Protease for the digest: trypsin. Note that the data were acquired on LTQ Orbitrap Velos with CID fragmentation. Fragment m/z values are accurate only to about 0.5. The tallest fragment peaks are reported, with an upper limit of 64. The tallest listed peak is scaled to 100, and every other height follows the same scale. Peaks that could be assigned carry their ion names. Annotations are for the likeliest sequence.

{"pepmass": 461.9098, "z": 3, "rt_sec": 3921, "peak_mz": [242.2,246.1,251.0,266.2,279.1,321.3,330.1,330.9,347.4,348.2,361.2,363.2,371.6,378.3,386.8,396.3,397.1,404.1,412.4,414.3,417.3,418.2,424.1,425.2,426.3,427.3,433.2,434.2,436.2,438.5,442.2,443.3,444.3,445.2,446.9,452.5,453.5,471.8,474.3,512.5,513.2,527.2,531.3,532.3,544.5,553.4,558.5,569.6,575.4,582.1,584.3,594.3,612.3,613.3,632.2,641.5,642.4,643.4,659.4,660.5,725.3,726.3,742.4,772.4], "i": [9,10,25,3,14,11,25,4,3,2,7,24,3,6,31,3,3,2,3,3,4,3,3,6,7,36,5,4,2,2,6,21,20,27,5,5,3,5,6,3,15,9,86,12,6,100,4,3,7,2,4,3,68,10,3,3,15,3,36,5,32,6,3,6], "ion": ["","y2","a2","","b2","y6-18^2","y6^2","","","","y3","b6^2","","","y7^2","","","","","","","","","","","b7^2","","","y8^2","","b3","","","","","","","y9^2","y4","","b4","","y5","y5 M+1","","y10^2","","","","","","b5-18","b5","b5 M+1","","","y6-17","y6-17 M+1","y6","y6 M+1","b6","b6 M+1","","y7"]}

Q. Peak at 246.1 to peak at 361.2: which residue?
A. A gap of 115.1 fits aspartate (D), residue mass 115.0.

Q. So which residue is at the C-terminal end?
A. That is lysine (K).

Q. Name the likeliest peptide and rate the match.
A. DYYAVLQGLDVK 99%

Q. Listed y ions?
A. y2, y3, y4, y5, y6, y7, y8, y9 and y10.

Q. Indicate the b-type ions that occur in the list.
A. b2, b3, b4, b5, b6 and b7.

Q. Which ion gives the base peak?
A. The ion observed at m/z 553.4 is y10^2. It represents the last 10 residues (YAVLQGLDVK), charge 2+.

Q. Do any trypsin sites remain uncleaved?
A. Missed cleavages: none.